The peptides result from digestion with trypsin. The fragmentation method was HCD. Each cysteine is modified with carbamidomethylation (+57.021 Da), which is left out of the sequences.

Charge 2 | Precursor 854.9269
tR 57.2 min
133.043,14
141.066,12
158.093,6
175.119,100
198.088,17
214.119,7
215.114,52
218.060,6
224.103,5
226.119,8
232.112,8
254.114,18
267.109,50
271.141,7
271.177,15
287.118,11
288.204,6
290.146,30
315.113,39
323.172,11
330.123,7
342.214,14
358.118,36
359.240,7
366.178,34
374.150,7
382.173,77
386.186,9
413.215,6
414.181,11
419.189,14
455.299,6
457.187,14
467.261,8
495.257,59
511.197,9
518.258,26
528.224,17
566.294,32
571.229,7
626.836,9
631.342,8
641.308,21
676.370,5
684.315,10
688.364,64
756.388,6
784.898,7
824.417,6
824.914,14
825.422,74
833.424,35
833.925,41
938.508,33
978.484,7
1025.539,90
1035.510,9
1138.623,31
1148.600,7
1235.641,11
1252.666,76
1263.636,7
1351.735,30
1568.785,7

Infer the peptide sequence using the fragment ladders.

The precursor has m/z 854.9269 and charge 2+, which gives a neutral mass of 1707.839 Da.

y ions in order from the C-terminus, measured from water plus a proton (19.018):
y1 175.119: +156.101 = R
y2 290.146: +115.027 = D
y3 419.189: +129.043 = E
y4 518.258: +99.069 = V
y5 631.342: +113.084 = L/I
y6 688.364: +57.022 = G
y7 825.422: +137.058 = H
y8 938.508: +113.086 = L/I
y9 1025.539: +87.031 = S
y10 1138.623: +113.084 = L/I
y11 1252.666: +114.043 = N
y12 1351.735: +99.069 = V
y14 1568.785: +217.050 = possibly C(+57.02) + G
MH+ exceeds the last y ion by 140.06, corresponding to P with the terminal +43.01

b series, N-terminal residue first, counted from a proton (1.007):
b1 141.066: +140.059 = P with the terminal +43.01
b2 198.088: +57.022 = G
b3 358.118: +160.030 = C(+57.02)
b4 457.187: +99.069 = V
b5 571.229: +114.042 = N
b6 684.315: +113.086 = L/I

Sequence matched: (carb)-PGCVNLSLHGIVEDR (theoretical mass 1707.836 Da). The ladders do not distinguish L from I.

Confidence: very strong
Assignments: 175.119: y1+ | 290.146: y2+ | 419.189: y3+ | 518.258: y4+ | 631.342: y5+ | 688.364: y6+ | 825.422: y7+ | 413.215: y7++ | 938.508: y8+ | 1025.539: y9+ | 1138.623: y10+ | 1252.666: y11+ | 626.836: y11++ | 1351.735: y12+ | 676.370: y12++ | 756.388: y13++ | 1568.785: y14+ | 784.898: y14++ | 141.066: b1+ | 198.088: b2+ | 358.118: b3+ | 457.187: b4+ | 571.229: b5+ | 684.315: b6+ | 158.093: y1-NH3+ | 1235.641: y11-NH3+ | 330.123: a3+ | 214.119: int. VN | 218.060: int. GC | 374.150: int. CVN | 133.043: immonium C(cam)